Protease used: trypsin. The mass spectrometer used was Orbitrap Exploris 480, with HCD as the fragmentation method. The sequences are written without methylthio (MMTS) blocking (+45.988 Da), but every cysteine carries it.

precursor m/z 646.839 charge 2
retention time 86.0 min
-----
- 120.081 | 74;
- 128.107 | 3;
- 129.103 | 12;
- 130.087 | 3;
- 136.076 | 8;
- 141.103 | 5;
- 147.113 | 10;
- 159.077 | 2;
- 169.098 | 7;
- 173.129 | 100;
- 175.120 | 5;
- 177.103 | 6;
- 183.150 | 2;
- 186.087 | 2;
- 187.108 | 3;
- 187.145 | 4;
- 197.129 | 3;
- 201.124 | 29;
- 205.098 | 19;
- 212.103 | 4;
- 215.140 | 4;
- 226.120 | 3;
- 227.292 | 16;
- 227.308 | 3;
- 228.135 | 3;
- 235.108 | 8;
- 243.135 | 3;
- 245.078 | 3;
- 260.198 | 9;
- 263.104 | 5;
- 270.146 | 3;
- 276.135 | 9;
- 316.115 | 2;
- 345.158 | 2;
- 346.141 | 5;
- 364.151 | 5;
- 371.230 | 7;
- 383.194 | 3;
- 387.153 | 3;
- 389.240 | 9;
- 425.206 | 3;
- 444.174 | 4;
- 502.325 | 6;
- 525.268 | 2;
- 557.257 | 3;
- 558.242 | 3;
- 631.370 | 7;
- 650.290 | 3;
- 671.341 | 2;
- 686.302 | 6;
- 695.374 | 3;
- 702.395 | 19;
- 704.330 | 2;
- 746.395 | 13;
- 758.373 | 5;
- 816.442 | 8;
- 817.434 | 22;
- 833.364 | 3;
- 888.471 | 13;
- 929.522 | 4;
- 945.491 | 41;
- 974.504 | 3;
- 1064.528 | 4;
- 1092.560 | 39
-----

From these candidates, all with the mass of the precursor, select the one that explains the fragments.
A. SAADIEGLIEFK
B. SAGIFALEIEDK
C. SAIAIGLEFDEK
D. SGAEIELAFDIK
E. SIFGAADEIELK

Answer E: SIFGAADEIELK. Tally of matched b and y ions: 2 for A, 4 for B, 2 for C, 2 for D and 11 for E.

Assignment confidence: very strong, 99%
Peak assignments: y1 147.11 | y2 260.20 | y3 389.24 | y4 502.33 | y5 631.37 | y6 746.40 | y7 817.43 | y8 888.47 | y9 945.49 | y10 1092.56 | b2 201.12 | y1-H2O 129.10 | y1-NH3 130.09 | y3-H2O 371.23 | a2 173.13 | internal FG-CO 177.10 | internal FG 205.10 | internal EI-CO 215.14 | internal EI 243.14 | internal DE 245.08 | internal FGA 276.14 | internal ADE 316.12 | internal AADE 387.15 | imm F 120.08